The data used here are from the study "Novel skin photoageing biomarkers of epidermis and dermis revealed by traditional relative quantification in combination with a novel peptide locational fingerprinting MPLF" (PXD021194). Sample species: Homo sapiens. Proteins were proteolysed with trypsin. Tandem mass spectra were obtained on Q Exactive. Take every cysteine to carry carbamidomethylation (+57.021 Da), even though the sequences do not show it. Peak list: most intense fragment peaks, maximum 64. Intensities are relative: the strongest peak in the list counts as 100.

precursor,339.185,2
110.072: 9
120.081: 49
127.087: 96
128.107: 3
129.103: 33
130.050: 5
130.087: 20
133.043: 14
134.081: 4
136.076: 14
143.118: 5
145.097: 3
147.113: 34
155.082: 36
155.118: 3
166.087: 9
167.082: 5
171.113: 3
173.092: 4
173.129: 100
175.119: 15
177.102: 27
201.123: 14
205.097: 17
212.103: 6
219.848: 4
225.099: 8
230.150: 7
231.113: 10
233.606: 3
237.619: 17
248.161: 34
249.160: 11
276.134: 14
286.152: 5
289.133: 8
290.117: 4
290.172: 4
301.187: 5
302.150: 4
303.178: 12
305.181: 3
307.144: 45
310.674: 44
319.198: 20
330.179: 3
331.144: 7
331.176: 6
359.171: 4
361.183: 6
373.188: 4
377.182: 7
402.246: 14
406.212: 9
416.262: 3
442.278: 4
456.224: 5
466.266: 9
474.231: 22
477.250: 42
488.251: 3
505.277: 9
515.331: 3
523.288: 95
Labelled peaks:
147.11: y1
248.16: y2
319.20: y3
466.27: y4
523.29: y5
310.67: y6^2
155.08: b2
212.10: b3
359.17: b4
129.10: y1-18
130.09: y1-17
230.15: y2-18
301.19: y3-18
505.28: y5-18
127.09: a2
331.18: a4
330.18: precursor-18^2
145.10: int. AT-28
173.09: int. AT
177.10: int. GF-28
205.10: int. GF
276.13: int. GFA
302.15: int. PGF
373.19: int. PGFA
377.18: int. GFAT
120.08: imm F
What it could be:
1. GPGFATK (confident, 99%)
Elemental formula: C31H48N8O9
Theoretical neutral mass: 676.3544 Da
Matched intensity: 56%
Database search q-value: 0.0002
Source protein: Fibrillin-1 (FBN1, P35555)
Protein positions: 1011-1017
Taxon: Homo sapiens
Order taken from the database: none